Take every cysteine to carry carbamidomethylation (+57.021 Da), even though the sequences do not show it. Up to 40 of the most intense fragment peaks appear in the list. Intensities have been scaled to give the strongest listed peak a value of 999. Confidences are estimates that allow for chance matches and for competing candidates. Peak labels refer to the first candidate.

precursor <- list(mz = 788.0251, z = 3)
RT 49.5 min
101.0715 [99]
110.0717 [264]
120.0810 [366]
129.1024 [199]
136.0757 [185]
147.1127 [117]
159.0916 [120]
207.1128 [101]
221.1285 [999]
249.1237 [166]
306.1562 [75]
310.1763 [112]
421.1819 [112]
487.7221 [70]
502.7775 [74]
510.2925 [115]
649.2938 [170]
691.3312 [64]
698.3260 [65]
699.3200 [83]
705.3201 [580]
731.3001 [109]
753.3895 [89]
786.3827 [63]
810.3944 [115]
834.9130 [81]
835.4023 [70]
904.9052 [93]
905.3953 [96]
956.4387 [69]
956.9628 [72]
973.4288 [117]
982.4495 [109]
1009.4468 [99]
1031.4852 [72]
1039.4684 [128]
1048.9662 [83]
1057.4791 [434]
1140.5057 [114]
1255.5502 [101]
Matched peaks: y1 +K at 147.11, y2 +Y at 310.18, y4 +SL at 510.29, y7 +GQD at 810.39, y9 +GD at 982.45, y10 +G at 1039.47, y11 +T at 1140.51, y12 +D at 1255.55, y16^2 at 904.91, y17^2 +H at 973.43, y19^2 +PA at 1057.48, y19^3 at 705.32, b2 +TF at 249.12, y1-18 at 129.10, y19-17^2 at 1048.97, a2 at 221.13, internal PAH at 306.16, internal PAHD at 421.18, imm. Q at 101.07, imm. H at 110.07, imm. F at 120.08, imm. Y at 136.08
Leading candidate: TFPAHDYFKDTGGDGQDSLYK
Confidence: confident, 99%
PTMs: none
Formula: C106H148N26O36
Source protein: Rab GTPase-activating protein 1 (RABGAP1, Q9Y3P9)
Protein positions: 613-633
Species: Homo sapiens
Observed mass: 2361.053 Da

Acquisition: In terms of species, the sample is from Homo sapiens. Protease for the digest: trypsin. Which fragmentation method? HCD.